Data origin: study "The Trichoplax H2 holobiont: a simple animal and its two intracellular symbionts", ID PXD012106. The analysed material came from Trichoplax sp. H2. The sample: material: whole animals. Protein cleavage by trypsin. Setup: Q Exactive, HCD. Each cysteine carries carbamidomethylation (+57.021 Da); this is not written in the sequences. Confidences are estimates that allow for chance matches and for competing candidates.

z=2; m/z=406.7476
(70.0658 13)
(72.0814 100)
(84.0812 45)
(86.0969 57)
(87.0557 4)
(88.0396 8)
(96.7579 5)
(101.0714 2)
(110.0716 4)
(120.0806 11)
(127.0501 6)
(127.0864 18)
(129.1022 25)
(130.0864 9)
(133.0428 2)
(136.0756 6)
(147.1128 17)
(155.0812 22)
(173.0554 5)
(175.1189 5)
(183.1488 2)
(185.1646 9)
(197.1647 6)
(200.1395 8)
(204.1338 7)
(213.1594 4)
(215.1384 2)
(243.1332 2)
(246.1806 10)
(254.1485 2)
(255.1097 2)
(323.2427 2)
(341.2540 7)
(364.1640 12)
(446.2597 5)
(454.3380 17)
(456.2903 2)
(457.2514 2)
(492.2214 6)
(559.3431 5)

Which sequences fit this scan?
- GPVIAEVK | 99%

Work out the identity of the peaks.
immonium P at 70.0658; immonium V at 72.0814; immonium K-NH3 at 84.0812; immonium L/I at 86.0969; a2 at 127.0864; y1-H2O at 129.1022; y1-NH3 at 130.0864; y1 at 147.1128; b2 at 155.0812; int(VI-CO) at 185.1646; int(VI) at 213.1594; y2 at 246.1806; b3 at 254.1485; y4 at 446.2597; y5 at 559.3431
Further peaks fit a co-eluting peptide: KLVIVGDGACGK [z=3] - y2 at 204.1338; b3 at 341.2540; y3 at 364.1640; b4 at 454.3380; y5 at 492.2214